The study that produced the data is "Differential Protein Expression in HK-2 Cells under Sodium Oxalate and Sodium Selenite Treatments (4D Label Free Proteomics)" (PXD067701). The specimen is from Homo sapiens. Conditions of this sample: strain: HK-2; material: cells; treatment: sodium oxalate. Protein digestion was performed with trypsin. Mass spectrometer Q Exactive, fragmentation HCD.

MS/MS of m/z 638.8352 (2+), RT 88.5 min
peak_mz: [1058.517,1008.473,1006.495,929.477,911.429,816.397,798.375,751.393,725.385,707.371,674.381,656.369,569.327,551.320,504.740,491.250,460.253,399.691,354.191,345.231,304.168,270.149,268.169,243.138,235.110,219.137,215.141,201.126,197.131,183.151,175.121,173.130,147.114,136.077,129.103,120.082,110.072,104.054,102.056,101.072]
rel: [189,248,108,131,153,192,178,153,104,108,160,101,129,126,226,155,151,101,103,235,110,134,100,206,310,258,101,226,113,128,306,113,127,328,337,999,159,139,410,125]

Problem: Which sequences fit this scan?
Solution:
* TPAVSISC[Carbamidomethyl]LELS 0.99

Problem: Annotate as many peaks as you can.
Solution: 102.056 (E immonium); 201.126 (y2-H2O); 219.137 (y2); 268.169 (int PAV); 270.149 (b3); 551.320 (b6-H2O); 569.327 (b6); 656.369 (b7); 798.375 (b8-H2O); 816.397 (b8); 929.477 (b9); 1058.517 (b10)

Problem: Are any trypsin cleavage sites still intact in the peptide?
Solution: None present.

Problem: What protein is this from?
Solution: Proton-coupled zinc antiporter SLC30A1 (SLC30A1, Q9Y6M5), residues 462 to 473.